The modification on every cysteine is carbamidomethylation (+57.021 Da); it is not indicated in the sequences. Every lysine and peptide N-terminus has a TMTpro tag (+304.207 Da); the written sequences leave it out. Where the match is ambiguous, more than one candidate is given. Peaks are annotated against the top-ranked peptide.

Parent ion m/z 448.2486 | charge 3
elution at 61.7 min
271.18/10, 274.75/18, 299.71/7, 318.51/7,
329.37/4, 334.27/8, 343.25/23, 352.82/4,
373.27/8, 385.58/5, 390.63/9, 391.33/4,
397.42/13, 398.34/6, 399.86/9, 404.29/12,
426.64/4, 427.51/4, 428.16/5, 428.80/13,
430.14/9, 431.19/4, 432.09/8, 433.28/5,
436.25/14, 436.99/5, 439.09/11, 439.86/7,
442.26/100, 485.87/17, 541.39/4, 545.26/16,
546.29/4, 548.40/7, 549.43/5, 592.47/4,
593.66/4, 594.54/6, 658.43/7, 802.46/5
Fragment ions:
- y(3) +TPR, 373.27
- y(5) +GD, 545.26
- y(6) +L, 658.43
- y(8) +GS, 802.46
- b(1) +V, 404.29
- b(2) +H, 541.39
- b(2)(2+), 271.18
- b(3)(2+) +G, 299.71
- b(4)(2+) +S, 343.25
- b(5)(2+) +L, 399.86
- b(7)(2+) +GD, 485.87
- prec-H2O(3+), 442.26
- y(5) isotope, 546.29
Rank 1: VHGSLGDTPR (0.98)
Formula: C51[13C]7H96N16[15N]2O18; Error: -6.4 ppm

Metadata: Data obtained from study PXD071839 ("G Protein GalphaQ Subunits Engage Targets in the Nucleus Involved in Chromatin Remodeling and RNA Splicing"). The sample analysed here came from Homo sapiens. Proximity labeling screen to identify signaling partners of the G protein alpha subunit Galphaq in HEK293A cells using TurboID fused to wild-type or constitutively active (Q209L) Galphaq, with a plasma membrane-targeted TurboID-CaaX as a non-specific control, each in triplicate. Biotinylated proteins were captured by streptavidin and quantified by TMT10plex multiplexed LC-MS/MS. Recorded for this sample: strain: HEK293A; material: cells; extract: streptavidin pulldown of biotinylated proteins; multiplexed conditions: Galphaq(Q209L)-TurboID, Galphaq(wild type)-TurboID, TurboID-CaaX control. The digest was prepared with trypsin. For these measurements the instrument was Orbitrap Fusion and fragmentation was done by CID. Fragment masses are of low resolution, good to about 0.5 m/z.